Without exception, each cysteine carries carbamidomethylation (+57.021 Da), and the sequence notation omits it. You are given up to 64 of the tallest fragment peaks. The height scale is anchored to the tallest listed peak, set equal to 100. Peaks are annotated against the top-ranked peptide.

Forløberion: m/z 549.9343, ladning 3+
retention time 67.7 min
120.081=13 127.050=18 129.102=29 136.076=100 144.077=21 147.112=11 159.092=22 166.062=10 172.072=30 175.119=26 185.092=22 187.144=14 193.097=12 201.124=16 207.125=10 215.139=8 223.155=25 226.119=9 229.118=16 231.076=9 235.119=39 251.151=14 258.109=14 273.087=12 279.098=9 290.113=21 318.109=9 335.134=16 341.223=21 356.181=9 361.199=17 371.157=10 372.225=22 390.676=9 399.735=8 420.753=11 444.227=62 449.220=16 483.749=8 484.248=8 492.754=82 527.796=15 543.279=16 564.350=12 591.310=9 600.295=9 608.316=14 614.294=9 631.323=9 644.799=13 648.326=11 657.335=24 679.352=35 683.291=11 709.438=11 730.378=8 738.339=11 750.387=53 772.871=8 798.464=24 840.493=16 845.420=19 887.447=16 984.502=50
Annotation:
175.119	y1 +R
608.316	y5
679.352	y6 +A
750.387	y7 +A
887.447	y8 +H
444.227	y8^2+
984.502	y9 +P
492.754	y9^2+
543.279	y10^2+ +T
657.335	y12^2+ +DL
172.072	b2 +NG
335.134	b3 +Y
483.749	y9-18^2+
591.310	y11-17^2+
648.326	y12-18^2+
318.109	b3-17
144.077	a2
187.144	internal LT-28
201.124	internal DL-28
207.125	internal PH-28
215.139	internal LT
229.118	internal DL
235.119	internal PH
279.098	internal YD
120.081	imm. F
136.076	imm. Y
484.248	y9-18^2+ 13C
Best candidate: NGYDLTPHAAANFTR (confidence 99%)
PTMs: none
Monoisotopic mass: 1646.7801 Da
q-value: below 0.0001
From protein: Proteasome subunit beta (NEMVEDRAFT_v1g193516, A7STW4)
Taxon: Nematostella vectensis
Order taken from the database: N1-G2, D4-L5, A11-T14

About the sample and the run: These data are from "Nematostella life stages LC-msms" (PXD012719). Sample organism: Nematostella vectensis. Proteins were proteolysed with trypsin. How were the spectra acquired? On Q Exactive, using HCD.